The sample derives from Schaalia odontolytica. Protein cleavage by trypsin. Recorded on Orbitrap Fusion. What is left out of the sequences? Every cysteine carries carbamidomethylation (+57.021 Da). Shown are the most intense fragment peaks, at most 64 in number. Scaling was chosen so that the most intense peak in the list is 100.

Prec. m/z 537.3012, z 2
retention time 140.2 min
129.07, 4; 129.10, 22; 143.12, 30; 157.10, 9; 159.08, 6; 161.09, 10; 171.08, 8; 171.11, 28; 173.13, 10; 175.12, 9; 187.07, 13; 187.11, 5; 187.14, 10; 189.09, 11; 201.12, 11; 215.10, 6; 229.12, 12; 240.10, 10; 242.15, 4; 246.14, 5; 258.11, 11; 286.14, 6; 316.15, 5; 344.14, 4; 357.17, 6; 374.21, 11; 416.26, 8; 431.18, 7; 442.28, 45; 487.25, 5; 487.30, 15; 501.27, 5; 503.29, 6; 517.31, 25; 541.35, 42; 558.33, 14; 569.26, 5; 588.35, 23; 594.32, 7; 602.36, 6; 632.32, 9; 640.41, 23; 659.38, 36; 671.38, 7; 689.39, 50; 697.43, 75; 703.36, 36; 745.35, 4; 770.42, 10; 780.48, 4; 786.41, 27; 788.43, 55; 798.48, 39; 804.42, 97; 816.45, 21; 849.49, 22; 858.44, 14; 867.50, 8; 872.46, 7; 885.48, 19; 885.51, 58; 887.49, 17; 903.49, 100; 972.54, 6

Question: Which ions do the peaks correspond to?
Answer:
y9: 903.49
y8: 804.42
y7: 689.39
a2: 143.12
b2: 171.11
y5: 517.31
y6: 588.35
y9-H2O: 885.48
y1: 175.12
y4: 416.26
y7-H2O: 671.38
internal-VDT: 316.15
internal-GAI: 242.15

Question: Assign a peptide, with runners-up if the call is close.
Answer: AVVDTATGAIR [0.99]

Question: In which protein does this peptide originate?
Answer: Maltose/maltodextrin transport system permease protein (FOC40_08125, A0A857A891), residues 156 to 166 (shared; other genes: 1).